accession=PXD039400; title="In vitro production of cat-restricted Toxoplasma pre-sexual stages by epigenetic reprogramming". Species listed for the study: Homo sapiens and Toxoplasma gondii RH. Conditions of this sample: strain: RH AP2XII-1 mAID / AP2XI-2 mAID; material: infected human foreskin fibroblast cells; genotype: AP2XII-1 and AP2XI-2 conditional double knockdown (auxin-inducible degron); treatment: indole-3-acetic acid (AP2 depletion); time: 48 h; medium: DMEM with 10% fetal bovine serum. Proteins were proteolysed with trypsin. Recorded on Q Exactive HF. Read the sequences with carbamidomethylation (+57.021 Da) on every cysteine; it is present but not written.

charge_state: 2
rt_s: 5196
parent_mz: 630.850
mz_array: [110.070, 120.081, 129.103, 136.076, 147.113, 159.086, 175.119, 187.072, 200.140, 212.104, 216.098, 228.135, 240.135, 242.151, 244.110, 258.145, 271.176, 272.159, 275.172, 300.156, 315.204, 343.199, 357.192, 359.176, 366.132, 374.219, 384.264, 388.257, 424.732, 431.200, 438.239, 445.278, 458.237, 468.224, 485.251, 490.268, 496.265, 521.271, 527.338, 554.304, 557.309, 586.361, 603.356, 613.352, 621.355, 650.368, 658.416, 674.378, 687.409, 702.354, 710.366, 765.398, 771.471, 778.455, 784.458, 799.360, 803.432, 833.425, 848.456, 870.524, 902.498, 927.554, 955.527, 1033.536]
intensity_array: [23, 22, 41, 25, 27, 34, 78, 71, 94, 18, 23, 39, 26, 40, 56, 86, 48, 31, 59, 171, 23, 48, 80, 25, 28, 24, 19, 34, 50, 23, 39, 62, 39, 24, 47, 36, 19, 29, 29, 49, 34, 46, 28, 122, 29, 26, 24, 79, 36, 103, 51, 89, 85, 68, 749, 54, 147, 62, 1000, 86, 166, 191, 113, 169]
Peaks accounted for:
| m/z | ion |
|---|---|
| 147.113 | y1 +K |
| 848.456 | y8 |
| 424.732 | y8^2 |
| 187.072 | b2 +GE |
| 300.156 | b3 +I |
| 129.103 | y1-18 |
| 687.409 | y7-64 |
| 784.458 | y8-64 |
| 272.159 | a3 |
| 240.135 | int. GSL-18 |
| 258.145 | int. GSL |
Ranking: {"GEIIPGSLM(ox)TVK": "85%"}
Calculated mass: 1259.6795 Da | Explained intensity: 43% | Source protein: aconitate hydratase (BN1205_067770, B9Q836) | Residues: 1001-1012 | Species: Toxoplasma gondii | Observed mass: 1259.685 Da
Likely interfering peptide: NIMVEALQQSK (2+), giving b2 228.135, b3 359.176, y7 803.432, y8 902.498, y9 1033.536